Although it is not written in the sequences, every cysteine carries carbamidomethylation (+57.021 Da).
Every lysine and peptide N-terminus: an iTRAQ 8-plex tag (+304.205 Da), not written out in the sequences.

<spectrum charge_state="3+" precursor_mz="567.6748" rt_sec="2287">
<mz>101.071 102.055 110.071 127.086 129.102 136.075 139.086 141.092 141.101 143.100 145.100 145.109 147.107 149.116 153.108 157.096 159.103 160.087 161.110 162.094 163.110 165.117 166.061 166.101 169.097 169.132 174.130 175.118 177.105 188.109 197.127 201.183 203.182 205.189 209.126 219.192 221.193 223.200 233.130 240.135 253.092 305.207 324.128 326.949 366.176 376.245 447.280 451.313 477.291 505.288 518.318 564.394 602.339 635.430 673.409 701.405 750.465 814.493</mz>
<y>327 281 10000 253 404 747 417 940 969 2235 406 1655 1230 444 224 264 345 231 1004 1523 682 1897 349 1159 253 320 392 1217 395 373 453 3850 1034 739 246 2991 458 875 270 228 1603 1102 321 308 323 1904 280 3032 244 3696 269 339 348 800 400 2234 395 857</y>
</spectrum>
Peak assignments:
451.313  y1
564.394  y2
635.430  y3
750.465  y4
376.245  b1
505.288  b2
602.339  b3
701.405  b4
814.493  b5
477.291  a2
673.409  a4
324.128  int HDA
366.176  int IHD
102.055  Imm-E
110.071  Imm-H
305.207  whole tag
First choice: AEPVIHDALK
Assignment confidence: high, 99%
Other possibilities: none found
PTMs: only the fixed ones
Calculated mass: 1700.0082 Da
Mass error: -3.3 ppm
Cleavages seen: 9 of 9
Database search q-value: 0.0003
Source protein: Thioredoxin domain-containing protein 17 (cl, Q9VMQ9)
Species: Drosophila melanogaster
Measured neutral mass: 1700.003 Da
Order not shown by the fragments: none

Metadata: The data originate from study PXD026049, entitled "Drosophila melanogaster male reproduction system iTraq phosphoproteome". Sample origin: Drosophila melanogaster. Sample conditions: material: male reproductive system (testis, accessory gland, ejaculatory duct, ejaculatory bulb); extract: TiO2 phosphopeptide enrichment; mixed conditions: Wolbachia wMel-infected and uninfected males, 3 replicates each. The digesting enzyme was trypsin. Fragment spectra were generated by HCD and measured on Q Exactive HF.